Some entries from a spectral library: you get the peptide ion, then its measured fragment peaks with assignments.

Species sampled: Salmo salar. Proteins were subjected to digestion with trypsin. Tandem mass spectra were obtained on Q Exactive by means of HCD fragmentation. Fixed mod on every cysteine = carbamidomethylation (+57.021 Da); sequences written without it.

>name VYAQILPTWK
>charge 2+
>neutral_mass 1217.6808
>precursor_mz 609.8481
mass/charge  int  annotation
101.07  10.3  Imm-Q
110.07  12.5
120.08  27.3
129.10  19.9  y1-H2O
130.09  9.2  y1-NH3
136.08  100.0  Imm-Y
143.12  4.5
147.11  15.7  y1
159.09  16.0  Imm-W
167.06  5.6
173.13  4.8
175.12  8.2
183.08  6.5
191.12  4.4
197.13  4.6
200.10  20.2  int. AQ
207.11  5.6
225.04  4.5
235.14  70.2  a2
239.09  11.8
262.15  4.7
263.14  29.7  b2
285.01  8.0
288.20  4.5
299.06  10.2
313.19  13.0  int. AQI
333.19  14.9  y2
355.07  32.0
363.17  5.3  int. YAQ
367.17  6.2
434.25  6.7
513.29  9.3  y4-H2O
522.83  6.1
531.29  49.1  y4
644.37  17.9  y5
757.46  13.8  y6
868.49  7.5  b8-H2O
885.52  4.5  y7
956.55  15.4  y8
957.54  4.2
END
Conf.: high, 99%

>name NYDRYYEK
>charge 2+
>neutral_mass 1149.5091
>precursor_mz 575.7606
mass/charge  int  annotation
102.06  20.0  Imm-E
110.07  11.5
120.08  13.3
129.10  98.3  y1-H2O
130.09  81.3  y1-NH3
136.08  97.9  Imm-Y
147.11  100.0  y1
169.13  14.1
175.12  14.2
185.09  15.1
197.13  10.5
204.08  17.6
233.09  9.7
240.13  25.5
249.09  24.5
250.12  67.1  a2
258.14  39.8  y2-H2O
259.08  10.3
276.16  13.2  y2
277.09  10.5
359.68  11.3
438.75  14.9
518.74  11.7  y7^2+
523.73  14.9
532.21  11.3  b4-NH3
549.24  17.5  b4
567.25  13.5  p-NH3^2+
602.29  9.5  y4
615.31  11.6
679.31  10.0
712.31  13.5  b5
758.38  13.4  y5
811.43  26.1
847.37  25.2
873.41  29.5  y6
875.41  24.0
976.40  18.5
1004.41  25.5  b7
1022.42  10.1
1036.47  11.3  y7
END
Conf.: high, 99%

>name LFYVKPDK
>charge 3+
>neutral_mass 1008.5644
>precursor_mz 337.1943
mass/charge  int  annotation
103.05  3.7
119.05  2.4
120.08  100.0  Imm-F
129.10  44.5  y1-H2O
130.09  10.9  y1-NH3
136.08  72.9  Imm-Y
143.12  2.0
147.11  18.5  y1
157.13  1.3
175.12  2.0
183.15  1.3
185.09  2.4  int. PD-CO
191.12  1.7
213.09  5.5  int. PD
225.17  1.7
226.15  3.1  int. KP
228.17  4.3  int. VK
231.10  3.7
233.16  16.0  a2
235.14  19.3  y4-H2O^2+
244.13  1.5  y2-H2O
250.14  4.3
261.16  4.4  b2
262.14  10.8  y2
283.14  26.4  int. FY-CO
293.68  2.1  y5^2+
311.14  8.0  int. FY
323.17  3.4
341.18  10.3  y3-H2O
359.19  54.2  y3
375.21  6.9  y6^2+
440.25  1.8  int. VKPD
448.75  2.1  y7^2+
469.28  5.2  y4-H2O
470.27  1.3
487.29  15.0  y4
499.27  1.8
568.34  1.5  y5-H2O
586.35  12.1  y5
749.42  5.6  y6
END
Conf.: high, 99%

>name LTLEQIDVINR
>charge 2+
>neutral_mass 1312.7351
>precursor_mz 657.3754
mass/charge  int  annotation
101.07  24.2  Imm-Q
104.05  25.1
110.07  56.8
120.08  39.7
129.10  65.7
130.07  16.6
130.09  21.6
133.04  21.6
136.08  69.8
142.12  21.6
147.11  42.7
152.11  16.6
159.09  55.2
173.13  29.9
175.07  16.0
175.12  28.6  y1
187.14  69.9  a2
195.09  18.3
197.13  70.2  b2-H2O
199.11  20.4
201.12  28.2
215.14  100.0  b2
223.11  31.6
242.15  17.5  int. QI
243.13  36.9  int. LE
263.11  49.8
289.16  20.5  y2
310.21  44.6  b3-H2O
339.20  18.0
371.19  16.9  int. LEQ
402.25  27.8  y3
420.24  16.4  y7-H2O^2+
501.31  52.3  y4
616.34  79.5  y5
729.42  59.6  y6
840.46  15.5  y7-NH3
857.48  75.5  y7
986.53  58.6  y8
987.52  30.0
1099.62  33.6  y9
END
Conf.: high, 99%

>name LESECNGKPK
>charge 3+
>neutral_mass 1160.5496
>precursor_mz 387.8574
mass/charge  int  annotation
102.06  34.1  Imm-E
116.02  9.4
126.06  23.8
129.10  62.4  y1-H2O
130.05  9.4
130.09  11.3  y1-NH3
133.04  46.7  Imm-C(cam)
147.08  17.7
147.11  24.3  y1
154.05  19.5
171.08  18.0
185.13  10.9
186.12  18.2  int. GK
187.07  16.9
189.09  56.2  int. ES-CO
197.13  10.5
199.07  19.9  int. ES-H2O
204.10  33.0
215.14  89.4  a2
217.08  41.0  int. ES
226.15  20.6  y2-H2O
243.13  27.8  b2
244.17  100.0  y2
275.08  14.5  int. CN
283.14  21.3
285.01  18.3
300.17  9.7  int. NGK
332.10  9.5  int. CNG
343.67  14.5  y6-NH3^2+
352.18  24.4  y6^2+
355.07  59.4
407.70  11.4  y7-H2O^2+
425.16  13.0
429.28  26.3  y4
460.22  23.5  y8^2+
507.22  10.9
515.73  15.5  y9-H2O^2+
524.74  9.3  y9^2+
543.32  21.8  y5
703.35  37.6  y6
END
Conf.: high, 99%